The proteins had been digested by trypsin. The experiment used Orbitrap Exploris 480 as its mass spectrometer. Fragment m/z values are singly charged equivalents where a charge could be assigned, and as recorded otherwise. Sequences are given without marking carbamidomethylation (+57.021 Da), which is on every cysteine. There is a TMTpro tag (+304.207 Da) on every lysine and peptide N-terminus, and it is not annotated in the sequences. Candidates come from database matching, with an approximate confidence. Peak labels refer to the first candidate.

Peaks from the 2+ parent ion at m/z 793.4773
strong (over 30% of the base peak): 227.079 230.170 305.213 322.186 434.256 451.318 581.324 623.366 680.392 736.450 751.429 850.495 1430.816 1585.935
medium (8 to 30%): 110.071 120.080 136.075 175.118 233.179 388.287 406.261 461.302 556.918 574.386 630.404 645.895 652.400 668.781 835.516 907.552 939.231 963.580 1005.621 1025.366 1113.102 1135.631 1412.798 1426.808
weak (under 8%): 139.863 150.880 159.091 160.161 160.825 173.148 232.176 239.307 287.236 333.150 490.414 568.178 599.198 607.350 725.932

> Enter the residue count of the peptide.
It has 9 residues.

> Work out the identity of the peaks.
451.318 [y1 +K] | 623.366 [y3 +GD] | 736.450 [y4 +L] | 835.516 [y5 +V] | 1005.621 [y7 +VA] | 434.256 [b1 +E] | 581.324 [b2 +F] | 680.392 [b3 +V] | 751.429 [b4 +A] | 850.495 [b5 +V] | 963.580 [b6 +L] | 1135.631 [b8 +GD] | 406.261 [a1] | 652.400 [a3] | 1585.935 [prec] | 120.080 [F immonium] | 305.213 [whole tag]

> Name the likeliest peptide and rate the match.
EFVAVLGDK
Certainty: 99%
Could also be: none

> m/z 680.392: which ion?
m/z 680.392 is due to b3, that is, the first 3 residues (EFV), charge 1+.

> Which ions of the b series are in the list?
b1, b2, b3, b4, b5, b6 and b8.

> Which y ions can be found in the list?
y1, y3, y4, y5 and y7.